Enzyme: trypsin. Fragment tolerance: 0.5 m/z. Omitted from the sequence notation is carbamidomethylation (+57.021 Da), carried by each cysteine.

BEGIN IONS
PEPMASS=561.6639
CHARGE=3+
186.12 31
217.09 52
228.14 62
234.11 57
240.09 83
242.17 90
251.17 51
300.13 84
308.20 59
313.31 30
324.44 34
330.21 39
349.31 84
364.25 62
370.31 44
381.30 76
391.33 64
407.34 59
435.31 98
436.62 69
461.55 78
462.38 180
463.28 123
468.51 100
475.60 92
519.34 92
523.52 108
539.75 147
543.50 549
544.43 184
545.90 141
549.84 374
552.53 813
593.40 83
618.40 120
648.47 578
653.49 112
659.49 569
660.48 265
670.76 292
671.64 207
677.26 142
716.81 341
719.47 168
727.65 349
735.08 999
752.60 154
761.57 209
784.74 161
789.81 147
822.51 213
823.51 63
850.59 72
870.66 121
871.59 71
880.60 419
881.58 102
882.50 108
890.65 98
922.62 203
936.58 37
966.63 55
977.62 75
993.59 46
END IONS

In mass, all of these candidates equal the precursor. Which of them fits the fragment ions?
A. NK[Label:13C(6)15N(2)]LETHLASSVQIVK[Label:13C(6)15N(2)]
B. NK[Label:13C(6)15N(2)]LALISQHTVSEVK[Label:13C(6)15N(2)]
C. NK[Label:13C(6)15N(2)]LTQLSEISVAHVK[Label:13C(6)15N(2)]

C.

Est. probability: 99%
Peak annotations:
mz,ion
234.11,b2-NH3
251.17,b2
364.25,b3
381.30,y7(2+)
391.33,y3
462.38,y4
543.50,y5-H2O
544.43,y5-H2O isotope
545.90,y10(2+)
593.40,b5
648.47,y6
716.81,y13(2+)
761.57,y7
890.65,y8
922.62,b8
977.62,y9